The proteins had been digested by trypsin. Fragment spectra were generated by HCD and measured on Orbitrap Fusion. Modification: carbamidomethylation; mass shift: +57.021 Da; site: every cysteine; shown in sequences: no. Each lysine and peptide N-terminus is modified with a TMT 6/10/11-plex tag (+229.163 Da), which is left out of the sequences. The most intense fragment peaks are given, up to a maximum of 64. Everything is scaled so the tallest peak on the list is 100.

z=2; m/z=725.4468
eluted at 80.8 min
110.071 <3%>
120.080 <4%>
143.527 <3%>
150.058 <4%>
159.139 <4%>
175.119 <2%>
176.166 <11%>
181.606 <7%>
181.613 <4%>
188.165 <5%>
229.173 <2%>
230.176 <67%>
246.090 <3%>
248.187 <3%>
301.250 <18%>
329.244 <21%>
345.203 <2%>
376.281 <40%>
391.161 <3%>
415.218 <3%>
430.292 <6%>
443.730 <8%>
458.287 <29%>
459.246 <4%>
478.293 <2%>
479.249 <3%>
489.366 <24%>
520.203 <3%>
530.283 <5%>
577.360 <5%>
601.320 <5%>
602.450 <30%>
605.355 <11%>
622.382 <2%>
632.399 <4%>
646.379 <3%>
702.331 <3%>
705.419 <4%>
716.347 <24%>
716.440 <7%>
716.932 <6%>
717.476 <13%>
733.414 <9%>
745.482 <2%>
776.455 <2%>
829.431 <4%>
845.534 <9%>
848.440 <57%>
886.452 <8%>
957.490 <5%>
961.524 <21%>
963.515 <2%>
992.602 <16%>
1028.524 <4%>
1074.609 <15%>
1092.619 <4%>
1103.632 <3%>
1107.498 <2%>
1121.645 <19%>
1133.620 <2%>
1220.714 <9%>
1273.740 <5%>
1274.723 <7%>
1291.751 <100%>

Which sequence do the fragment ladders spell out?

With m/z 725.4468 and charge 2+, the precursor has a neutral mass of 1448.879 Da.

Series: y; read from: C-terminus; start: water plus a proton (19.018):
y1 376.281: +357.263 = K(+229.16)
y2 489.366: +113.085 = L/I
y3 602.450: +113.084 = L/I
y4 717.476: +115.026 = D
y5 845.534: +128.058 = Q
y6 992.602: +147.068 = F
y7 1121.645: +129.043 = E
Gap from the last y ion to MH+: 328.24 = V with the terminal +229.16

Series: b; read from: N-terminus; start: a proton (1.007):
b1 329.244: +328.237 = V with the terminal +229.16
b2 458.287: +129.043 = E
b3 605.355: +147.068 = F
b4 733.414: +128.059 = Q
b5 848.440: +115.026 = D
b6 961.524: +113.084 = L/I
b7 1074.609: +113.085 = L/I
Delta mass, final b ion to full peptide (MH+ minus water): 357.27 = K(+229.16)

The sequence assigned to this spectrum is VEFQDILK, and its computed mass is 1448.864 Da. The mass differences alone cannot distinguish L from I.

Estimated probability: 99%
Annotation:
376.281  y1
489.366  y2
602.450  y3
717.476  y4
845.534  y5
992.602  y6
1121.645  y7
329.244  b1
458.287  b2
605.355  b3
733.414  b4
848.440  b5
961.524  b6
1074.609  b7
1103.632  y7-H2O
301.250  a1
430.292  a2
577.360  a3
705.419  a4
716.440  precursor-H2O²⁺
716.932  precursor-NH3²⁺
120.080  immonium F